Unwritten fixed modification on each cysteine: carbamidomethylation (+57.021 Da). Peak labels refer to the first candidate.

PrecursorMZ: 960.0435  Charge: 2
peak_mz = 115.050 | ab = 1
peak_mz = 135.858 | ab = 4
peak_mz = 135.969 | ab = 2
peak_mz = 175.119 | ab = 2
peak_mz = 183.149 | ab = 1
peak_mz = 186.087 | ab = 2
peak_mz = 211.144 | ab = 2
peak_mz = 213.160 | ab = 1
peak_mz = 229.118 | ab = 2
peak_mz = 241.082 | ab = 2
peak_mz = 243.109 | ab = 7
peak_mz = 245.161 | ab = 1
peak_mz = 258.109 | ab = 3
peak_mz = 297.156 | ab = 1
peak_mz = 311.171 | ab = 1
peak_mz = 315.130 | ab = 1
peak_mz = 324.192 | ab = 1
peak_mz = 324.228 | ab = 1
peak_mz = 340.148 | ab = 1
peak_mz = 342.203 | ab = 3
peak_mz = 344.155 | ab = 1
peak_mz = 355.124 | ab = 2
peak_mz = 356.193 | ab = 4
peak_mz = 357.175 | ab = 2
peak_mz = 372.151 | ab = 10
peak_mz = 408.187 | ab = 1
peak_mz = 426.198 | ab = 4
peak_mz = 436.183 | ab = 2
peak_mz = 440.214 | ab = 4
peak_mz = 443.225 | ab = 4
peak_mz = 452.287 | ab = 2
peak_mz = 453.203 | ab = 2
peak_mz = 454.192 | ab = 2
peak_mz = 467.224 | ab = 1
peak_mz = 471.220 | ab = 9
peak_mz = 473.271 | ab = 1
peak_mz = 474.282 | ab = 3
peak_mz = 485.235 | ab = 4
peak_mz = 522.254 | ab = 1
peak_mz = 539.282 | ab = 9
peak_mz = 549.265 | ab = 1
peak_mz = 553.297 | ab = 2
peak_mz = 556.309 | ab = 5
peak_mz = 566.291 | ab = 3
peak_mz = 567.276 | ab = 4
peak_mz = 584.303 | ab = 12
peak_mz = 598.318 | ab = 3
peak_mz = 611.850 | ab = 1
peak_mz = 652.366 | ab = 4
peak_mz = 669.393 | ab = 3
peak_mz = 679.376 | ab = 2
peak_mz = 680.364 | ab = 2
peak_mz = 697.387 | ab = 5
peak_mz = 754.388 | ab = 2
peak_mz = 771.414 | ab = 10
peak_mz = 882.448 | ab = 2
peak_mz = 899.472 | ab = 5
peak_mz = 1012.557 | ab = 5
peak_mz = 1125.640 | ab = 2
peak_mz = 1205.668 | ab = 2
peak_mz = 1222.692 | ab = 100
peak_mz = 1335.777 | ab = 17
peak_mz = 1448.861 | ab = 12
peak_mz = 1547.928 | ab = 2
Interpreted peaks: 175.119: y1 +R | 474.282: y3 +LW | 771.414: y6 +PAE | 899.472: y7 +Q | 1012.557: y8 +I | 1125.640: y9 +I | 1222.692: y10 +P | 611.850: y10²⁺ | 1335.777: y11 +L | 1448.861: y12 +L | 1547.928: y13 +V | 115.050: b2 +GG | 243.109: b3 +Q | 372.151: b4 +E | 471.220: b5 +V | 584.303: b6 +L | 697.387: b7 +L | 754.388: y6-NH3 | 882.448: y7-NH3 | 1205.668: y10-NH3 | 355.124: b4-NH3 | 454.192: b5-NH3 | 566.291: b6-H2O | 567.276: b6-NH3 | 679.376: b7-H2O | 680.364: b7-NH3 | 344.155: a4 | 443.225: a5 | 556.309: a6 | 669.393: a7 | 183.149: LP-CO internal | 186.087: GQ internal | 211.144: LP internal | 213.160: VL internal | 229.118: EV internal | 258.109: QE internal | 297.156: QPA internal | 315.130: GQE internal | 324.192: EVL-H2O internal | 324.228: LLP internal | 342.203: EVL internal | 357.175: QEV internal | 426.198: QPAE internal | 452.287: PIIQ internal
Best match: GGQEVLLPIIQPAELWR (99%)
Precursor error: +2.5 ppm
Share of listed intensity explained: 84%
Bond coverage: 12 of 16
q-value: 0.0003

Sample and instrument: enzyme=trypsin. Fragmentation was carried out by HCD, with Orbitrap Exploris 480 as the instrument.